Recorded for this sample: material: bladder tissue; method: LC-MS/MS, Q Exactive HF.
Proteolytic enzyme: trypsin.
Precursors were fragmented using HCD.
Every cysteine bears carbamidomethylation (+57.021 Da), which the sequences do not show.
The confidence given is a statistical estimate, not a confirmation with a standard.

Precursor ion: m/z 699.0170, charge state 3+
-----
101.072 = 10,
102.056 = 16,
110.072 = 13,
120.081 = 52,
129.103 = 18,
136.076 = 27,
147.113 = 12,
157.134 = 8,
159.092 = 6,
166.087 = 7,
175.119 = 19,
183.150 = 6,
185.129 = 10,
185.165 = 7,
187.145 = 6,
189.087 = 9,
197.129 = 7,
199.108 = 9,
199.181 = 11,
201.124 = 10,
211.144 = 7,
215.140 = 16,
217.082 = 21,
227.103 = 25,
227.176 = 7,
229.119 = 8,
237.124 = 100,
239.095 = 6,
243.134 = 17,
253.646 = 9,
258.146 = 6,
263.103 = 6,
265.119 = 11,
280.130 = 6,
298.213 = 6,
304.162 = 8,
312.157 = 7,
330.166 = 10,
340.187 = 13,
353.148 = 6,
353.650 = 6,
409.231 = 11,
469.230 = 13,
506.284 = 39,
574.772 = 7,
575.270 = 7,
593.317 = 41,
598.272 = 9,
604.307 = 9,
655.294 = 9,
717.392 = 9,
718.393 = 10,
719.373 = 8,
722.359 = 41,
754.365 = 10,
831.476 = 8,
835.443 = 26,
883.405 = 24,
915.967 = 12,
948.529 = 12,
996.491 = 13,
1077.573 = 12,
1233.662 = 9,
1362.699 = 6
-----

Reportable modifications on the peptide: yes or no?
No, there is none to report.

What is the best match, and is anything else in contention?
TYPELEEGVELLESPPHR - 99%

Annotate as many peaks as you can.
  102.056 immonium E
  110.072 immonium H
  136.076 immonium Y
  175.119 y1
  189.087 internal ES-CO
  199.108 internal PE-CO
  199.181 internal LL-CO
  201.124 internal VE-CO
  215.140 internal EL-CO
  217.082 internal ES
  227.103 internal PE
  227.176 internal LL
  229.119 internal VE
  237.124 a2
  243.134 internal EL
  253.646 y4^2
  265.119 b2
  312.157 internal LES-H2O
  330.166 internal LES
  340.187 internal PEL
  409.231 y3
  469.230 internal PELE
  506.284 y4
  593.317 y5
  598.272 internal PELEE
  655.294 internal PELEEG
  722.359 y6
  835.443 y7
  915.967 y16^2
  948.529 y8
  1077.573 y9
  1233.662 y11
  1362.699 y12